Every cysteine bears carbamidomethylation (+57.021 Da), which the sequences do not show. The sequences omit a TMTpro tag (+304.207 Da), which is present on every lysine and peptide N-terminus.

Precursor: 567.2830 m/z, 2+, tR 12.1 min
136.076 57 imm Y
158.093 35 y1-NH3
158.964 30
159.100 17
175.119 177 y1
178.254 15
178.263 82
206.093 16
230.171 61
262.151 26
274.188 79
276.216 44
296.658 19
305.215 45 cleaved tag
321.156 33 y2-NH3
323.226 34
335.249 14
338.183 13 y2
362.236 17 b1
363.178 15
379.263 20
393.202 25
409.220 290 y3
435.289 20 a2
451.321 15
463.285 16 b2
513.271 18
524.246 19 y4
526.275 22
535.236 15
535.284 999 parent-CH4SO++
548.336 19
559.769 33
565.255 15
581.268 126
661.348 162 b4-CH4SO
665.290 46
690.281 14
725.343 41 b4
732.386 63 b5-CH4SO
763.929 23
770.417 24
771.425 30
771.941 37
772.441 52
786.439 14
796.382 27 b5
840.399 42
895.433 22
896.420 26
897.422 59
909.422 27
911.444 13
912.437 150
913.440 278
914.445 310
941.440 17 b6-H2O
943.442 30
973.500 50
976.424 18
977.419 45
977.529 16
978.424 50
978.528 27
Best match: GTM[Oxidation]DAYR
Certainty: very high, 99%
Monoisotopic mass: 1132.5507 Da | Precursor error: +0.6 ppm | Intensity explained: 48% | Bond coverage: 6 of 6 | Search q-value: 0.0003 | Source protein: Putative mitochondrial transporter UCP3 (Ucp3, P56501) | Protein positions: 157-163 | Species: Mus musculus

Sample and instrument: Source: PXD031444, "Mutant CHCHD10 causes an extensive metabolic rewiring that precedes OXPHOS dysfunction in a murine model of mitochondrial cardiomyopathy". This one is from Mus musculus. Sample details: material: heart. Proteins were digested with trypsin. The measurements used Orbitrap Fusion Lumos as the mass spectrometer and HCD for fragmentation.